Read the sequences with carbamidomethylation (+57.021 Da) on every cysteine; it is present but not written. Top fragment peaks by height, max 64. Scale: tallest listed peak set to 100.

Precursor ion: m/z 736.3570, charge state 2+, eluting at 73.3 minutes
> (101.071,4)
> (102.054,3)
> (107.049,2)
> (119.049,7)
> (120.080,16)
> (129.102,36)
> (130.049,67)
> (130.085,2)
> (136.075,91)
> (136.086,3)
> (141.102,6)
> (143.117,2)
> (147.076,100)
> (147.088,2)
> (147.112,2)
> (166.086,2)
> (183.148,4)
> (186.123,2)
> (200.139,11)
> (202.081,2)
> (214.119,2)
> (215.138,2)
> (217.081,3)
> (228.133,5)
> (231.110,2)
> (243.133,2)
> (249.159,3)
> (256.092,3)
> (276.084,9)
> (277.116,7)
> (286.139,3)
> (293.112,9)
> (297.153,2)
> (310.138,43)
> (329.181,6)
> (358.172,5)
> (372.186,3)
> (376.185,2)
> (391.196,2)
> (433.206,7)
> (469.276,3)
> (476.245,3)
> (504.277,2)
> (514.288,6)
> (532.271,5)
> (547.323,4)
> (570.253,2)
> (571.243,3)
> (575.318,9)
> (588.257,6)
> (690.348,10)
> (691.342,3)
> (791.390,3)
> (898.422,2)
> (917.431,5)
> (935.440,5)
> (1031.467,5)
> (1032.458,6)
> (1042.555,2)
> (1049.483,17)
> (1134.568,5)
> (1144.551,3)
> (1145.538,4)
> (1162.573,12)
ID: AKEFVDTGSNLYQ (near certain)
Molecular formula: C65H98N16O23 | Theoretical neutral mass: 1470.6991 Da | Error: +0.3 ppm | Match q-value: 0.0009 | Protein: Phosphomethylpyrimidine synthase (thiC, P45740) | Residues: 578-590 | Taxon: Bacillus subtilis | Precursor neutral mass: 1470.699 Da
Marked peaks:
147.076	y1
136.075	imm Y
130.049	y1-NH3
310.138	y2
1049.483	b10
120.080	imm F
1162.573	b11
200.139	b2
690.348	b6
575.318	b5
293.112	y2-NH3
277.116	internal EF
329.181	b3
1032.458	b10-NH3
228.133	internal NL
1031.467	b10-H2O
1134.568	a11
935.440	b9
917.431	b9-H2O
358.172	internal EFV-H2O
1145.538	b11-NH3
101.071	imm Q
547.323	a5
1144.551	b11-H2O
102.054	imm E
476.245	b4
372.186	internal GSNL
791.390	b7
217.081	internal DT
202.081	internal SN
376.185	internal EFV
391.196	internal NLY
504.277	internal KEFV

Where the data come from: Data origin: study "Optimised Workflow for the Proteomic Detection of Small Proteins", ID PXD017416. The sample derives from Bacillus subtilis subsp. subtilis str. 168. Conditions of this sample: strain: 168 trp+; material: cells (intracellular proteins); extract: Lys-C digest; method: Q Exactive, HCD. Spectra were acquired by HCD fragmentation.